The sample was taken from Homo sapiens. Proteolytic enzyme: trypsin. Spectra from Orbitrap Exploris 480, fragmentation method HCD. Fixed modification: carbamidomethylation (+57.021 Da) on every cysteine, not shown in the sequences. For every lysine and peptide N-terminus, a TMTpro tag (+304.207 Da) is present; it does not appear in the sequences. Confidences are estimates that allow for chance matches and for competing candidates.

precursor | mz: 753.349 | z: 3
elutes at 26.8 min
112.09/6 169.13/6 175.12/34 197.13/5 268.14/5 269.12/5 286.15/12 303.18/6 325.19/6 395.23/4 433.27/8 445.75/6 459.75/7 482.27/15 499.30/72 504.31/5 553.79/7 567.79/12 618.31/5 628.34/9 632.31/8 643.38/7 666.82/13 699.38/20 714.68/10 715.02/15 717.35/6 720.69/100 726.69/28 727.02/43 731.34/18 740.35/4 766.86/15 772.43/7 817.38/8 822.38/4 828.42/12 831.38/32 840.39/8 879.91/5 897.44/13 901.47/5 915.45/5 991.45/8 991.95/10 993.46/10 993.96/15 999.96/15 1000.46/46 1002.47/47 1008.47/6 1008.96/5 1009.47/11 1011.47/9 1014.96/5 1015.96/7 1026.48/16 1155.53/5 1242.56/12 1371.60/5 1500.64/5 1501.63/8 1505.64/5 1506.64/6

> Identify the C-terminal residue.
Arginine (R)

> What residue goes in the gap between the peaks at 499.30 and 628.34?
The separation is 129.04, consistent with glutamate (E) at residue mass 129.04.

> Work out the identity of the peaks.
175.12: y1+ +R, 303.18: y2+ +Q, 499.30: y4+ +PV, 628.34: y5+ +E, 699.38: y6+ +A, 828.42: y7+ +E, 433.27: b1+ +Q, 504.31: b2+ +A, 395.23: b4++ +RE, 459.75: b5++ +E, 567.79: b7++ +SE, 632.31: b8++ +E, 286.15: y2-NH3+, 482.27: y4-NH3+, 897.44: y8-H3PO4+, 1026.48: y9-H3PO4+, 1155.53: y10-H3PO4+, 1242.56: y11-H3PO4+, 1371.60: y12-H3PO4+, 1500.64: y13-H3PO4+, 643.38: b3-NH3+, 772.43: b4-NH3+, 901.47: b5-NH3+, 666.82: b9-H3PO4++, 731.34: b10-H3PO4++, 766.86: b11-H3PO4++, 831.38: b12-H3PO4++, 879.91: b13-H3PO4++, 720.69: p-H3PO4+++, 169.13: internal PV-CO, 197.13: internal PV, 325.19: internal PVQ, 112.09: Imm-R-NH3, 1501.63: y13-H3PO4+ 13C

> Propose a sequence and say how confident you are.
QAREESEES[Phospho]EAEPVQR (confidence 99%)

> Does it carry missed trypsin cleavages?
Count: 1. Location: after R3.

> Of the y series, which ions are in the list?
y1, y2, y4, y5, y6 and y7.

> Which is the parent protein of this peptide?
HIRA-interacting protein 3 (HIRIP3, Q9BW71), residues 191 to 206.

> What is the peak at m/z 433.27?
The signal at m/z 433.27 is annotated b1+: the first residue (Q), charge 1+.